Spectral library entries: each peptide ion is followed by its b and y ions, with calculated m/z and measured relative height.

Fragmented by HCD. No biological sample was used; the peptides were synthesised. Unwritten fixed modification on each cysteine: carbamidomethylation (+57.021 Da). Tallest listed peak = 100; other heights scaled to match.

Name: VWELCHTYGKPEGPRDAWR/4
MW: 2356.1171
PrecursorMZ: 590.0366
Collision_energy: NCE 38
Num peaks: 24
175.119 43 y1
286.155 16 b2
361.198 5 y2
415.198 4 b3
429.222 57 y7++
432.235 36 y3
493.744 4 y8++
542.270 42 y9++
547.262 5 y4
557.278 19 y14+++
606.318 10 y10++
610.622 13 y15+++
634.828 59 y11++
642.637 5 b16+++
648.316 14 y16+++
691.330 13 y17+++
716.360 74 y12++
753.357 12 y18+++
766.884 100 y13++
835.413 43 y14++
857.438 5 y7
915.429 16 y15++
971.971 6 y16++
1083.533 7 y9

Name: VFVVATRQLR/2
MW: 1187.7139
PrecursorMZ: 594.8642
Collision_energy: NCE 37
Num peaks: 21
175.119 41 y1
247.144 100 b2
288.203 4 y2
337.209 2 y5++
346.213 30 b3
372.727 3 y6++
416.262 8 y3
422.262 6 y7++
445.281 3 b4
471.796 17 y8++
516.318 1 b5
545.330 21 y9++
572.363 2 y4
673.410 4 y5
744.448 9 y6
773.467 4 b7
843.516 10 y7
901.525 6 b8
942.584 8 y8
1014.609 7 b9
1089.653 2 y9

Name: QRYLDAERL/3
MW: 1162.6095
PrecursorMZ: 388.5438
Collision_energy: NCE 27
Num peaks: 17
132.102 6 y1
224.619 4 b3++
244.645 8 y4++
285.167 17 b2
288.203 17 y2
302.158 2 y5++
338.674 3 b5++
417.246 45 y3
448.230 45 b3
488.283 85 y4
518.283 12 y8++
561.314 10 b4
603.310 100 y5
676.341 15 b5
716.394 5 y6
747.378 1 b6
879.457 4 y7

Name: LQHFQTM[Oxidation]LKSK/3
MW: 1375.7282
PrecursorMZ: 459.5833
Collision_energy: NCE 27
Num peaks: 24
147.113 4 y1
234.145 14 y2
242.150 24 b2
311.683 3 y5++
327.672 4 b5++
362.207 3 y6++
362.240 4 y3
378.195 3 b6++
379.209 28 b3
426.236 4 y7++
451.713 1 b7++
475.324 13 y4
499.771 17 y8++
526.277 4 b4
568.300 100 y9++
615.819 3 b10++
622.359 8 y5
632.329 13 y10++
654.336 5 b5
723.407 10 y6
755.383 3 b6
851.466 5 y7
902.419 3 b7
998.534 7 y8

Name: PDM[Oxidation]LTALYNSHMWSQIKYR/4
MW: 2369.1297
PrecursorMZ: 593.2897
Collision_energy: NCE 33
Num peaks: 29
175.119 86 y1
213.087 68 b2
338.182 50 y2
360.122 80 b3
397.730 8 y6++
416.882 14 y9+++
445.892 12 y10+++
466.277 86 y3
473.206 30 b4
490.769 10 y7++
538.261 20 y12+++
556.289 34 y8++
574.254 26 b5
575.956 12 y13+++
579.361 68 y4
624.819 72 y9++
645.291 64 b6
668.335 74 y10++
707.420 12 y5
725.356 88 y11++
758.375 42 b7
794.452 70 y6
806.888 100 y12++
863.430 52 y13++
898.949 60 y14++
949.473 66 y15++
980.531 88 y7
1006.015 26 y16++
1111.572 56 y8

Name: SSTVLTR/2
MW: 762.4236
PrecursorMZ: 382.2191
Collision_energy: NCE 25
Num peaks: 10
175.071 22 b2
175.119 9 y1
244.663 11 y4++
276.119 4 b3
276.167 17 y2
295.187 4 y5++
389.251 100 y3
488.319 67 y4
589.367 78 y5
676.399 9 y6

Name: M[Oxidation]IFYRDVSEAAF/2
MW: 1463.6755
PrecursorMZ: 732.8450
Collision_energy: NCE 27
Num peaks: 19
166.086 65 y1
237.123 54 y2
261.127 34 b2
308.160 8 y3
408.195 12 b3
421.697 5 b6++
437.203 6 y4
471.231 16 b7++
514.747 26 b8++
579.268 100 b9++
614.787 86 b10++
650.306 8 b11++
941.455 35 b7
1028.487 29 b8
1057.495 10 y9
1157.530 45 b9
1204.563 32 y10
1228.567 51 b10
1299.604 26 b11

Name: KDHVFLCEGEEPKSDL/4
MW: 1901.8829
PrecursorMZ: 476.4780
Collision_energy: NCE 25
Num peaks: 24
132.102 36 y1
244.129 2 b2
247.129 3 y2
280.158 25 y5++
314.166 2 b5++
343.832 7 b8+++
362.839 2 b9+++
370.708 11 b6++
381.188 4 b3
450.723 35 b7++
462.256 8 y4
480.257 11 b4
515.245 33 b8++
543.755 51 b9++
559.309 100 y5
591.270 56 b15+++
592.270 21 y15+++
608.277 63 b10++
627.325 8 b5
672.798 11 b11++
688.351 17 y6
740.409 12 b6
817.394 4 y7
900.440 2 b7

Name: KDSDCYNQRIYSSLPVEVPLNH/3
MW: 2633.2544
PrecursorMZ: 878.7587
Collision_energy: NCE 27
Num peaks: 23
156.077 68 y1
270.120 29 y2
383.204 5 y3
446.188 14 b4
452.748 15 y8++
480.257 89 y4
579.325 13 y5
584.246 8 b9++
640.788 6 b10++
708.367 10 y6
722.320 14 b11++
765.836 6 b12++
809.352 15 b13++
865.894 100 b14++
904.489 61 y8
963.954 15 b16++
1028.476 41 b17++
1078.010 68 b18++
1095.044 11 y18++
1126.536 9 b19++
1183.078 11 b20++
1196.073 8 y20++
1240.100 18 b21++

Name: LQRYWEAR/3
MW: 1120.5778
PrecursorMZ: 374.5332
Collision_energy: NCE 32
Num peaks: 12
175.119 33 y1
199.629 1 b3++
242.150 2 b2
246.156 43 y2
362.674 1 y5++
374.200 4 b5++
375.199 32 y3
398.251 7 b3
440.725 29 y6++
504.754 100 y7++
561.278 19 y4
724.341 22 y5

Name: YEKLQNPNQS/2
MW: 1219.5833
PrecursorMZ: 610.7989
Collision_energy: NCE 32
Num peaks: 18
106.050 11 y1
234.108 45 y2
293.113 55 b2
348.151 19 y3
388.701 7 b6++
421.208 22 b3
437.227 5 b7++
445.204 100 y4
494.248 14 b8++
534.292 65 b4
558.278 18 b9++
559.247 25 y5
662.351 59 b5
776.394 100 b6
873.446 10 b7
928.485 36 y8
987.489 30 b8
1057.527 7 y9

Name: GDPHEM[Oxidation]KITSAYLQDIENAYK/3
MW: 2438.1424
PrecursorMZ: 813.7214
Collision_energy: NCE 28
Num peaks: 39
147.113 12 y1
310.176 15 y2
381.213 8 y3
407.167 7 b4
462.716 7 b8++
490.738 9 y8++
495.256 17 y4
513.240 9 b9++
536.210 5 b5
547.280 12 y9++
556.756 3 b10++
592.274 20 b11++
624.299 27 y5
628.812 7 y10++
664.330 3 y11++
673.806 31 b12++
683.245 3 b6
707.846 3 y12++
730.348 31 b13++
737.383 32 y6
794.377 15 b14++
811.340 5 b7
851.891 9 b15++
852.410 87 y7
908.433 3 b16++
924.424 9 b8
952.477 3 y16++
980.468 100 y8
1016.998 3 y17++
1025.472 3 b9
1065.494 5 b19++
1085.528 5 y18++
1093.552 60 y9
1183.541 5 b11
1256.616 29 y10
1327.653 9 y11
1346.604 3 b12
1414.685 5 y12
1515.733 3 y13